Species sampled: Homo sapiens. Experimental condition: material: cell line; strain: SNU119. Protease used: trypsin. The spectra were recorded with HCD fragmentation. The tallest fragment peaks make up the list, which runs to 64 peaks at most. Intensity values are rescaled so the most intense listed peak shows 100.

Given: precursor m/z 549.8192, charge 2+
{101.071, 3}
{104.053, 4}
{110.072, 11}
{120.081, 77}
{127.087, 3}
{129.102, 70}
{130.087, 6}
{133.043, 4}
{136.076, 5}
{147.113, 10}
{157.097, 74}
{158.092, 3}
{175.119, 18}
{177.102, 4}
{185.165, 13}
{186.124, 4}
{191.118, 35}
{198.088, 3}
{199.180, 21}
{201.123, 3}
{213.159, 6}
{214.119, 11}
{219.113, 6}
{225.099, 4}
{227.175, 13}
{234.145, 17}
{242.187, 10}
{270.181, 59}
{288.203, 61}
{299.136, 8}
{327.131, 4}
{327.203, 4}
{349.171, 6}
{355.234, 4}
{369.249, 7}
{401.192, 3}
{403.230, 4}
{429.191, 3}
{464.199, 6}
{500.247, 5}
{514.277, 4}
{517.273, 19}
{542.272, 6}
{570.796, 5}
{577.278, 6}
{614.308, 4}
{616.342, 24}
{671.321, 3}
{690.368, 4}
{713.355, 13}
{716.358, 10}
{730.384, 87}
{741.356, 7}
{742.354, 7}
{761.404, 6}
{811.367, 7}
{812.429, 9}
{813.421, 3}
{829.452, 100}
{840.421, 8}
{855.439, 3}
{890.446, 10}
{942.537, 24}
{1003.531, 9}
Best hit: [+43.0058]-LIVNVNDLR
Confidence: 99%
Elemental formula: C47H83N15O15; Calculated monoisotopic mass: 1097.6193 Da; Error: +4.1 ppm; Bonds covered: 8 of 8; Taxon: Homo sapiens; Precursor neutral mass: 1097.624 Da; Stretches of unproven order: none
Fragment assignments:
y1 175.119
y2 288.203
y3 403.230
y4 517.273
y5 616.342
y6 730.384
y7 829.452
y8 942.537
b1 157.097
b2 270.181
b3 369.249
y1-NH3 158.092
y4-NH3 500.247
y6-NH3 713.355
y7-NH3 812.429
a1 129.102
a2 242.187
int. IV-CO 185.165
int. VN-CO 186.124
int. IV 213.159
int. VN 214.119
int. IVN 327.203